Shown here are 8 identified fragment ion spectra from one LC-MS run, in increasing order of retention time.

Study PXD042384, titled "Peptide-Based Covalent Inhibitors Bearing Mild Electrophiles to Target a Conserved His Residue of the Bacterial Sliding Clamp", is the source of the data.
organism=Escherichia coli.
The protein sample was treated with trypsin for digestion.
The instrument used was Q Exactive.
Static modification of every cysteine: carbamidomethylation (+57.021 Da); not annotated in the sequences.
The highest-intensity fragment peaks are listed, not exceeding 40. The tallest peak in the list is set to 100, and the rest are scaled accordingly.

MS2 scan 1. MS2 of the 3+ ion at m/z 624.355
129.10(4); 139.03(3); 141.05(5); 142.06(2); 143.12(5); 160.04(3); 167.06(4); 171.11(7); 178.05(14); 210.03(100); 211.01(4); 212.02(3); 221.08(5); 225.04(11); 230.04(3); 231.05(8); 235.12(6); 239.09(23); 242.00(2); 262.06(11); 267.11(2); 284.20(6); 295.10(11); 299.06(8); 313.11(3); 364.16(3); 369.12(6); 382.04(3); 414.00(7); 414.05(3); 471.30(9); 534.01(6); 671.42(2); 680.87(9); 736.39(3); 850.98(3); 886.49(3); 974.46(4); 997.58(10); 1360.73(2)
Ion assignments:
mz,ion
471.30,y4
671.42,y6 +TV
997.58,y10
1360.73,y13 +PHE
680.87,y13 2+
850.98,y16 2+ +LVQ
886.49,y17 2+ +A
171.11,b2 +VA
284.20,b3 +L
129.10,y1-H2O
736.39,y14-NH3 2+
143.12,a2
Candidates, best first: {"VALVQPHEPGATTVPARK": 0.90}
Chemical formula: C83H139N25O24
Share of listed intensity explained: 19%
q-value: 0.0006
Order not shown by the fragments: V4-Q5, P6-E8, P9-T12, T13-V14, P15-K18

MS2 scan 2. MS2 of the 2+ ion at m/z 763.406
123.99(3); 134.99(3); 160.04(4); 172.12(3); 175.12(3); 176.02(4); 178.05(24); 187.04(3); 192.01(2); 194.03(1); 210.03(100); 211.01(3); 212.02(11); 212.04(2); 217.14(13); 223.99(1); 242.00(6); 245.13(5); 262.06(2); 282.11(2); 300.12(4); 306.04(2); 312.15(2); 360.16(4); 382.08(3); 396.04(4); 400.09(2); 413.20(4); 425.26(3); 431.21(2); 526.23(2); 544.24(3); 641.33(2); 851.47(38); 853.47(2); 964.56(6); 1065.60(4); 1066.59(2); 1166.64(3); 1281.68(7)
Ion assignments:
mz,ion
175.12,y1 +R
425.26,y3 +IH
641.33,y5 +TD
851.47,y7 +PL
964.56,y8 +L
1065.60,y9 +T
1166.64,y10 +T
1281.68,y11 +D
245.13,b2 +MI
360.16,b3 +D
544.24,b5-H2O
217.14,a2
431.21,int. IDTT
Candidates, best first: {"MIDTTLPLTDIHR": 0.99}
Chemical formula: C66H112N18O21S
Share of listed intensity explained: 32%
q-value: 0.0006
Order not shown by the fragments: M1-I2, P7-L8, T9-D10, I11-H12

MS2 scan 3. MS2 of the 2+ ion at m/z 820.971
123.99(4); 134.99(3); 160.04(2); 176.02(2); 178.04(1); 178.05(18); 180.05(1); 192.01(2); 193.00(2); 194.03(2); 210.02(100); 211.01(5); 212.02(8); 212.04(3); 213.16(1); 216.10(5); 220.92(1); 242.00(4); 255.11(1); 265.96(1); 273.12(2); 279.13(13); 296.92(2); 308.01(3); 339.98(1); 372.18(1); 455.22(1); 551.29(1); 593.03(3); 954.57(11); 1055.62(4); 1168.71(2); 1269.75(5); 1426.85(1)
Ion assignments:
mz,ion
954.57,y9
1055.62,y10 +T
1168.71,y11 +L
1269.75,y12 +T
216.10,b2 +NT
273.12,b3 +G
372.18,b4 +V
255.11,b3-H2O
455.22,b5-H2O
Candidates, best first: {"NTGVTLTPAGQLLLSR": 0.90}
Chemical formula: C71H125N21O23
Share of listed intensity explained: 15%
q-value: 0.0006
Order not shown by the fragments: N1-T2, P8-R16

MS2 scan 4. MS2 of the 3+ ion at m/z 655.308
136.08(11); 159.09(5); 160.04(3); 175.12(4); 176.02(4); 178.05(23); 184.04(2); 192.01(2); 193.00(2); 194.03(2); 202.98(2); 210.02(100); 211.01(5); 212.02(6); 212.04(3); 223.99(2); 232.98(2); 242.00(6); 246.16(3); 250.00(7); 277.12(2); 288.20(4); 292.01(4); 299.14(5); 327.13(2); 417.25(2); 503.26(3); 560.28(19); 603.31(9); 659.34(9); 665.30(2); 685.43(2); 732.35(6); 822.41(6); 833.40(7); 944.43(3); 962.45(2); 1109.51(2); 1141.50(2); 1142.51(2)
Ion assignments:
mz,ion
175.12,y1 +R
288.20,y2 +L
417.25,y3 +E
603.31,y5 +GE
732.35,y6 +E
833.40,y7 +T
962.45,y8 +E
1109.51,y9 +F
327.13,b2 +YY
944.43,y8-H2O
299.14,a2
136.08,Imm-Y
Candidates, best first: {"YYLNGMLFETEGEELR": 0.99}
Chemical formula: C88H130N20O29S
Share of listed intensity explained: 20%
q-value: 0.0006
Order not shown by the fragments: L3-L7, G12-E13
Probable second peptide in the scan: NAHSATTWSGQYVGGAEAR (3+), giving y2 246.16, y5 503.26, y6 560.28, y7 659.34, y8 822.41, b11 1141.50

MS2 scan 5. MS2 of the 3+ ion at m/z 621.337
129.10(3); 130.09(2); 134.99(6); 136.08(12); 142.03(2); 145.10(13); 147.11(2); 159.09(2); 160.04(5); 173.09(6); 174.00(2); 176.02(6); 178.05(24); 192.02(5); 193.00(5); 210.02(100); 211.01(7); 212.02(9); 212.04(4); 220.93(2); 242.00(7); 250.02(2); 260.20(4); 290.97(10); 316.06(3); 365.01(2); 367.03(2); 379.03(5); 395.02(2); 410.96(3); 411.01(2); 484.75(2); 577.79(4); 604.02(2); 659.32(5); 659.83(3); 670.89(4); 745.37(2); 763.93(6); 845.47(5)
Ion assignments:
mz,ion
147.11,y1 +K
260.20,y2 +L
670.89,y11 2+
763.93,y12 2+ +W
845.47,y13 2+ +Y
173.09,b2 +TA
745.37,b12 2+
129.10,y1-H2O
130.09,y1-NH3
145.10,a2
136.08,Imm-Y
159.09,Imm-W
Candidates, best first: {"TAYWELVRDHFAILK": 0.90}
Chemical formula: C89H132N22O22
Share of listed intensity explained: 21%
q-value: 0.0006
Order not shown by the fragments: T1-A2, E5-A12

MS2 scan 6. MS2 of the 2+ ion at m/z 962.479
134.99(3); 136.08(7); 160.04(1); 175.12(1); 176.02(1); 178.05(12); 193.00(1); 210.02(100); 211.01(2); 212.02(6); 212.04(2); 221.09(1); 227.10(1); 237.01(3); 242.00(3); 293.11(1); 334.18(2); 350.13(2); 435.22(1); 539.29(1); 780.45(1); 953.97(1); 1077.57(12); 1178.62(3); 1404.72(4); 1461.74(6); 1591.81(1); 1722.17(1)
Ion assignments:
mz,ion
175.12,y1 +R
780.45,y6
1077.57,y9 +PEA
539.29,y9 2+
1178.62,y10 +T
1404.72,y12 +PE
1461.74,y13 +G
334.18,b3 +LGY
953.97,prec-NH3 2+
350.13,int. GYE
136.08,Imm-Y
Candidates, best first: {"LGYEGPETPEAMTLFIR": 0.90}
Chemical formula: C87H134N20O27S
Share of listed intensity explained: 23%
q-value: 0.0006
Order not shown by the fragments: L1-Y3, P6-E7, P9-A11, M12-I16

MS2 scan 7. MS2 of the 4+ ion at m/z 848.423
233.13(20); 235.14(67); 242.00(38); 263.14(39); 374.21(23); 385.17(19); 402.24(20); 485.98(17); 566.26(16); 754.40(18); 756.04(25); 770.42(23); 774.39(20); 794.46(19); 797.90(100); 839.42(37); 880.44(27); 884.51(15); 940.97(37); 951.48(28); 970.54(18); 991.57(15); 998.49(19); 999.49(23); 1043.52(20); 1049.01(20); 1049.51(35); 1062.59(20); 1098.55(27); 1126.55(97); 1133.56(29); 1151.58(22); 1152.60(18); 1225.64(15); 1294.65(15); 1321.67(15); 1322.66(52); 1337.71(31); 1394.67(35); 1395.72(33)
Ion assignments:
mz,ion
566.26,y4
880.44,y6 +WK
951.48,y7 +A
1151.58,y9 +TV
1394.67,y11 +GW
754.40,y12 2+ +L
940.97,y17 2+
998.49,y18 2+ +D
1049.01,y19 2+ +T
1043.52,y29 3+
263.14,b2 +YV
1126.55,b10
1294.65,b12 +PA
235.14,a2
1098.55,a10
385.17,int. PATD
1049.51,y19 2+ iso1
Candidates, best first: {"YVLTGRYDSAPATDGSGTALGWTVAWKNNYR": 0.90}
Chemical formula: C152H224N42O47
Share of listed intensity explained: 46%
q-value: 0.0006
Order not shown by the fragments: Y1-V2, L3-A10, P11-A12, G15-A19, G21-W22, T23-V24, W26-K27, N28-R31

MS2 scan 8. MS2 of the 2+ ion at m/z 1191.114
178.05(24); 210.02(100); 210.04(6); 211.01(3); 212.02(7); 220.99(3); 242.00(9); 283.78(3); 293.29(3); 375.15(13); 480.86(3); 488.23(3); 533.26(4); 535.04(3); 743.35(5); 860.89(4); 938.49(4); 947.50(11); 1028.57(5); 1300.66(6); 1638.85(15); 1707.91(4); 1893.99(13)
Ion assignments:
mz,ion
533.26,y5
1028.57,y10
1300.66,y13 +GTN
1638.85,y16 +PQL
1893.99,y19 +PSA
947.50,y19 2+
375.15,b3 +MGW
488.23,b4 +L
743.35,b7 +PSA
938.49,y19-H2O 2+
Candidates, best first: {"MGWLPSAPQLGTNPLTIAGEAEK": 0.90}
Chemical formula: C106H169N27O33S
Share of listed intensity explained: 31%
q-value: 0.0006
Order not shown by the fragments: M1-W3, P5-A7, P8-L10, G11-N13, P14-A18, G19-K23